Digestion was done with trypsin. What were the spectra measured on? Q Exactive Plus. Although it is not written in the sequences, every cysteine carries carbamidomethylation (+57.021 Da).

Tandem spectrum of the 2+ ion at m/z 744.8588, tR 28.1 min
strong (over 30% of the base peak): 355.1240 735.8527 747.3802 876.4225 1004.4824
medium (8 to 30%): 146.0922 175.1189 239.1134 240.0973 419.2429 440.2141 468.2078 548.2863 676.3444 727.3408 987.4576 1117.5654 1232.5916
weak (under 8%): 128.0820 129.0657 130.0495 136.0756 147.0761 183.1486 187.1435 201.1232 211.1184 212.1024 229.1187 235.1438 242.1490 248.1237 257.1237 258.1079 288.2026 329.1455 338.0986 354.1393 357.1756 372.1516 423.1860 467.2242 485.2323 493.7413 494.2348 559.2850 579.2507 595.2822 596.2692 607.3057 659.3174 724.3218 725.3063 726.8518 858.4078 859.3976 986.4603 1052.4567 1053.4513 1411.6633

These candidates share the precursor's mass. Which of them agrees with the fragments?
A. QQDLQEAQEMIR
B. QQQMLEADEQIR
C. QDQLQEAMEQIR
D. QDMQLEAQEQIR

A, sequence QQDLQEAQEMIR.

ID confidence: near certain, 99%
Fragment matches:
175.1189 → y1
288.2026 → y2
419.2429 → y3
548.2863 → y4
676.3444 → y5
747.3802 → y6
876.4225 → y7
1004.4824 → y8
1117.5654 → y9
559.2850 → y9^2
1232.5916 → y10
257.1237 → b2
372.1516 → b3
485.2323 → b4
659.3174 → y5-NH3
858.4078 → y7-H2O
859.3976 → y7-NH3
987.4576 → y8-NH3
493.7413 → y8-H2O^2
494.2348 → y8-NH3^2
239.1134 → b2-H2O
240.0973 → b2-NH3
354.1393 → b3-H2O
355.1240 → b3-NH3
467.2242 → b4-H2O
468.2078 → b4-NH3
595.2822 → b5-H2O
596.2692 → b5-NH3
724.3218 → b6-H2O
725.3063 → b6-NH3
1052.4567 → b9-H2O
1053.4513 → b9-NH3
735.8527 → prec-H2O^2
201.1232 → internal DL-CO
229.1187 → internal DL
242.1490 → internal LQ
258.1079 → internal QE
329.1455 → internal QEA
357.1756 → internal QDL